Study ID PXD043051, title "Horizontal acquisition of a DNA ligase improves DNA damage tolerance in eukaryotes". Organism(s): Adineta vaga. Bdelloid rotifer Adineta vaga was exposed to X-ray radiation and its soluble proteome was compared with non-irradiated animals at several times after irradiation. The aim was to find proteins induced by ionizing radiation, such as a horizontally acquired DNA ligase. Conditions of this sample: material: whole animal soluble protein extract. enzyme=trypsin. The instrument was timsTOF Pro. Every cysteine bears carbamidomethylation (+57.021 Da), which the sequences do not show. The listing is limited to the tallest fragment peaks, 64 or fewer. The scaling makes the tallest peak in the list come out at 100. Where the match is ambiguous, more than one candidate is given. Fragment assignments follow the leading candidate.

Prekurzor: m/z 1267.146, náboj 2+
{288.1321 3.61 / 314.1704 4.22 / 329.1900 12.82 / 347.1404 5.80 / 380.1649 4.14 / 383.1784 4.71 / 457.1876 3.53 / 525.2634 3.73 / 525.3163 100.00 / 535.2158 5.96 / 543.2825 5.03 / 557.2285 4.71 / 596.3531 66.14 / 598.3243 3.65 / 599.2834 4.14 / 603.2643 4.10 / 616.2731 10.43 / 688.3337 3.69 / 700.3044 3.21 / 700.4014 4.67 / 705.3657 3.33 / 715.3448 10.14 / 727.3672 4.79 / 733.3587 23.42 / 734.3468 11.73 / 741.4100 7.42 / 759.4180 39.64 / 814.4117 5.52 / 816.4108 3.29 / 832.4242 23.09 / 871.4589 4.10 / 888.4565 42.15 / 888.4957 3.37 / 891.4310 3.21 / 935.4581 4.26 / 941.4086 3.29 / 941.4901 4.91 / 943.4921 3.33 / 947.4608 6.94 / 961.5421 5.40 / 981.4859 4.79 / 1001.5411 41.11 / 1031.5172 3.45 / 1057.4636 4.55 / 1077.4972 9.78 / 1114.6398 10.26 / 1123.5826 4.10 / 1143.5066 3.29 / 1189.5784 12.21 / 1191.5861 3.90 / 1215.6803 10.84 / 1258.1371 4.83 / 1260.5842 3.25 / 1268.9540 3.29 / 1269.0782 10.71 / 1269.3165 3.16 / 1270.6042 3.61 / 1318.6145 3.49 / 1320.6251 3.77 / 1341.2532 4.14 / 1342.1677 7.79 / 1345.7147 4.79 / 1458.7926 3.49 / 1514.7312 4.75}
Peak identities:
329.1900  y3 +GPR
525.3163  y5 +PV
596.3531  y6 +A
759.4180  y7 +Y
888.4565  y8 +E
1001.5411  y9 +L
1114.6398  y10 +L
1215.6803  y11 +T
1123.5826  y20^2
535.2158  b5
733.3587  b7 +VV
832.4242  b8 +V
947.4608  b9 +D
1189.5784  b11 +EL
1318.6145  b12 +E
941.4901  y17-H2O^2
616.2731  b6-H2O
715.3448  b7-H2O
814.4117  b8-H2O
1514.7312  b14-H2O
705.3657  a7
1258.1371  parent-H2O^2
314.1704  internal-VVD
347.1404  internal-SCV
Best candidate: SSLSCVVVDELETLLEYAPVGPR (99%)
Mods: only the fixed ones
Elemental formula: C111H181N27O38S
Intensity explained: 71%
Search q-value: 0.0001
Precursor neutral mass: 2532.277 Da